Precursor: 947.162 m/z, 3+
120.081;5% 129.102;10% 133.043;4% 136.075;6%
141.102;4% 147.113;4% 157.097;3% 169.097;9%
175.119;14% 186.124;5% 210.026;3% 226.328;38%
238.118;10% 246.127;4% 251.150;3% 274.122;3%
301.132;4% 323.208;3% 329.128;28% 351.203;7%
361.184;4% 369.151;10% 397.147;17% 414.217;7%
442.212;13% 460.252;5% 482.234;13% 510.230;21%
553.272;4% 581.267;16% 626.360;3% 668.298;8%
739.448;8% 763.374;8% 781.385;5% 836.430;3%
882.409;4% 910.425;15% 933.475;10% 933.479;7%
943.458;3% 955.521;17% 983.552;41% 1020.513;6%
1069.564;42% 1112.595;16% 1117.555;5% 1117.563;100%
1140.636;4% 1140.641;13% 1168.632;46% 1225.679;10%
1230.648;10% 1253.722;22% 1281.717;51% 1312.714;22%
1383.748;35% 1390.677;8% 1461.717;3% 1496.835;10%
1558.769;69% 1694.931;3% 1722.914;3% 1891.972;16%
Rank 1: LSRPATITDNVIPAC[Carbamidomethyl]LPSPNYVVADR
Probability correct: 0.99
Not ruled out: none in contention
PTMs: carbamidomethylation on C15
Theoretical neutral mass: 2838.4698 Da
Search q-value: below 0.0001
Protein's organism: Rattus norvegicus
Measured neutral mass: 2838.464 Da
Order not fixed by the main ion series: L1-T6, T8-D9, N20-V22, A24-D25
Interpreted peaks: y1 (175.119) | y3 (361.184) | y4 (460.252) | y7 (836.430) | y8 (933.479) | y9 (1020.513) | y10 (1117.563) | y11 (1230.648) | y12 (1390.677) | y13 (1461.717) | y14 (1558.769) | b6 (626.360) | b7 (739.448) | b9 (955.521) | b10 (1069.564) | b11 (1168.632) | b12 (1281.717) | b16 (1722.914) | a11 (1140.636) | a12 (1253.722) | a16 (1694.931) | PA-CO internal (141.102) | PA internal (169.097) | C[Carbamidomethyl]L-CO internal (246.127) | C[Carbamidomethyl]L internal (274.122) | PAC[Carbamidomethyl] internal (329.128) | IPAC[Carbamidomethyl] internal (442.212) | immonium C(cam) (133.043) | immonium Y (136.075)
Probably mixed in: GSDHLASLEPGELAELVR (2+, m/z 946.99): b4 (397.147) | b5 (510.230) | b6 (581.267) | b7 (668.298) | b8 (781.385) | b9 (910.425) | y9 (983.552) | y10 (1112.595) | y11 (1225.679) | y12 (1312.714) | y13 (1383.748) | y14 (1496.835)

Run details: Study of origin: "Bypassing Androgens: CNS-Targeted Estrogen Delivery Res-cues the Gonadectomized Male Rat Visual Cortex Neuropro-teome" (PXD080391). Organism: Rattus norvegicus. The sample: strain: Brown Norway; material: visual cortex. The protein sample was treated with trypsin for digestion. MS instrument: Orbitrap Exploris 480.